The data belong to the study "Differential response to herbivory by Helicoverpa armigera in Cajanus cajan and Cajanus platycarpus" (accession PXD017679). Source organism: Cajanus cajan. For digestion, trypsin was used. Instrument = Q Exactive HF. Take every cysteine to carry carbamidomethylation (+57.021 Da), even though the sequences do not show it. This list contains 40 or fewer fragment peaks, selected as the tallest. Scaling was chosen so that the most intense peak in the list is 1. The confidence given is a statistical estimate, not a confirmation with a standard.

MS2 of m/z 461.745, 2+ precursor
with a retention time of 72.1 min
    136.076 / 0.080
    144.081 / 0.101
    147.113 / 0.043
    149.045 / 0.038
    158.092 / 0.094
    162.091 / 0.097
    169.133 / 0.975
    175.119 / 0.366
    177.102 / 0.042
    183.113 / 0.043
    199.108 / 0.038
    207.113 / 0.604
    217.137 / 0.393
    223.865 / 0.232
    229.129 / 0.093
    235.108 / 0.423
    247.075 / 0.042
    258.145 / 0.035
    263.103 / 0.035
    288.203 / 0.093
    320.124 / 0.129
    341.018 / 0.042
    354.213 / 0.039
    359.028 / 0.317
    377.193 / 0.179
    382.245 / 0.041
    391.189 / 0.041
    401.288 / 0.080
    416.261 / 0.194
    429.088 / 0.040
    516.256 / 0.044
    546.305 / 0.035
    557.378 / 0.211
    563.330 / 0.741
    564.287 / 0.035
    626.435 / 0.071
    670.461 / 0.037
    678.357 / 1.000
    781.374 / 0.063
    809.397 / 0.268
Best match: LMDFGLAR
Estimated probability: 99%
Modifications: none | Monoisotopic mass: 921.4742 Da | Intensity explained: 51% | Bond coverage: 5 of 7 | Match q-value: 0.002 | From protein: Inactive receptor kinase At1g27190 family (KK1_032231, A0A151RUF7) | Residues: 380-387 | Species: Cajanus cajan | Precursor neutral mass: 921.475 Da | Residues the ladder does not order: G5-A7
Fragment assignments:
    136.076 / 0.080 <unassigned>
    144.081 / 0.101 <unassigned>
    147.113 / 0.043 <unassigned>
    149.045 / 0.038 <unassigned>
    158.092 / 0.094 <y1-NH3>
    162.091 / 0.097 <unassigned>
    169.133 / 0.975 <unassigned>
    175.119 / 0.366 <y1>
    177.102 / 0.042 <unassigned>
    183.113 / 0.043 <unassigned>
    199.108 / 0.038 <unassigned>
    207.113 / 0.604 <unassigned>
    217.137 / 0.393 <a2>
    223.865 / 0.232 <unassigned>
    229.129 / 0.093 <y2-NH3>
    235.108 / 0.423 <int. DF-CO>
    247.075 / 0.042 <int. MD>
    258.145 / 0.035 <unassigned>
    263.103 / 0.035 <int. DF>
    288.203 / 0.093 <unassigned>
    320.124 / 0.129 <int. DFG>
    341.018 / 0.042 <unassigned>
    354.213 / 0.039 <unassigned>
    359.028 / 0.317 <unassigned>
    377.193 / 0.179 <unassigned>
    382.245 / 0.041 <unassigned>
    391.189 / 0.041 <unassigned>
    401.288 / 0.080 <unassigned>
    416.261 / 0.194 <y4>
    429.088 / 0.040 <unassigned>
    516.256 / 0.044 <unassigned>
    546.305 / 0.035 <y5-NH3>
    557.378 / 0.211 <unassigned>
    563.330 / 0.741 <y5>
    564.287 / 0.035 <unassigned>
    626.435 / 0.071 <unassigned>
    670.461 / 0.037 <unassigned>
    678.357 / 1.000 <y6>
    781.374 / 0.063 <unassigned>
    809.397 / 0.268 <y7>